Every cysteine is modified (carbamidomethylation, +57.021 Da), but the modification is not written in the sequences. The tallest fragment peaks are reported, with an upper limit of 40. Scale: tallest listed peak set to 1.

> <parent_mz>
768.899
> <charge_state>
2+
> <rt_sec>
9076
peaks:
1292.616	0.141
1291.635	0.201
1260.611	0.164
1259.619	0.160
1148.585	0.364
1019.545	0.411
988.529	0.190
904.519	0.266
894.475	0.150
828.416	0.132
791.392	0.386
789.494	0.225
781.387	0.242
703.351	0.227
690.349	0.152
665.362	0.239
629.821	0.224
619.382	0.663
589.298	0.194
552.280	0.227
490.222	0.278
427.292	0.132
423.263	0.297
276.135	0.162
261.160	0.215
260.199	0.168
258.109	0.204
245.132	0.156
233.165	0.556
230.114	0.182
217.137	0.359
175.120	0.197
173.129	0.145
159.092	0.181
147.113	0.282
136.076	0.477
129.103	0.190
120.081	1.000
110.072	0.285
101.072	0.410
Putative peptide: LFQEDN[Deamidated]GLPVYLK (low, 50%); or LFQEDN[Deamidated]GIPVYLK (low, 50%)
Precursor neutral mass: 1535.783 Da
Peak assignments (first sequence): F immonium at 120.081, y5 at 619.382, a2 at 233.165, Y immonium at 136.076, y9 at 1019.545, Q immonium at 101.072, y10 at 1148.585, y3 at 423.263, y1 at 147.113, y8 at 904.519, y12-H2O 2+ at 703.351, y7 at 789.494, y11-H2O 2+ at 629.821, b2 at 261.160, int QE at 258.109, y1-H2O at 129.103, int QE-CO at 230.114, y2 at 260.199, int FQ at 276.135, b11-H2O at 1259.619

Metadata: Proteolysis was carried out with trypsin. Fragment spectra were generated by HCD and measured on Q Exactive.